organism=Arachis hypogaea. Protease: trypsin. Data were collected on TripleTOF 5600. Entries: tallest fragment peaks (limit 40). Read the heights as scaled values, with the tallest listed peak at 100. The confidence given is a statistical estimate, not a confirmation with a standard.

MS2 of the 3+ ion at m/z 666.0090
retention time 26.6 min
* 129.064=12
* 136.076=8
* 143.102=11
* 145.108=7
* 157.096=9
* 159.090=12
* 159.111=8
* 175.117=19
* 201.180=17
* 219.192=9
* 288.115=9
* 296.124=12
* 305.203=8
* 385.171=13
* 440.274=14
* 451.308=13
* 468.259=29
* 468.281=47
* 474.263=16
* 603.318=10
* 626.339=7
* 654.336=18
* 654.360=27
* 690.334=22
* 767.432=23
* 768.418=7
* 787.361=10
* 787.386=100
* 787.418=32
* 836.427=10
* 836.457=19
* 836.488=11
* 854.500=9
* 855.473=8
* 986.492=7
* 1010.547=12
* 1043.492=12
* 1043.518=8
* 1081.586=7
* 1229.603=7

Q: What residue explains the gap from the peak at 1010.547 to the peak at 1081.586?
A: The difference is 71.039, which corresponds to alanine (A), residue mass 71.037.

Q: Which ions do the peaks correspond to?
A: 129.06 (internal GA); 136.08 (Imm-Y); 157.10 (internal VG); 159.09 (Imm-W); 175.12 (y1); 288.12 (internal SEA); 385.17 (internal PSEA); 440.27 (a1); 474.26 (y4); 690.33 (y6); 767.43 (b3); 787.39 (y7); 836.46 (b4-H2O); 986.49 (y9); 1010.55 (b6); 1043.52 (y10); 1081.59 (b7); 1229.60 (y12)

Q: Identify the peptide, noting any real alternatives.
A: [iTRAQ8plex]-YWLSVGAQPSEAVER (99%)

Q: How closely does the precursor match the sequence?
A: -15.9 ppm, based on a calculated m/z of 666.0196.

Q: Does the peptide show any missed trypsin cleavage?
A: Zero.

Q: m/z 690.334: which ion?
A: m/z 690.334, ion y6, the last 6 residues (SEAVER), charge 1+.

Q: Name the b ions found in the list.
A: b3, b6 and b7.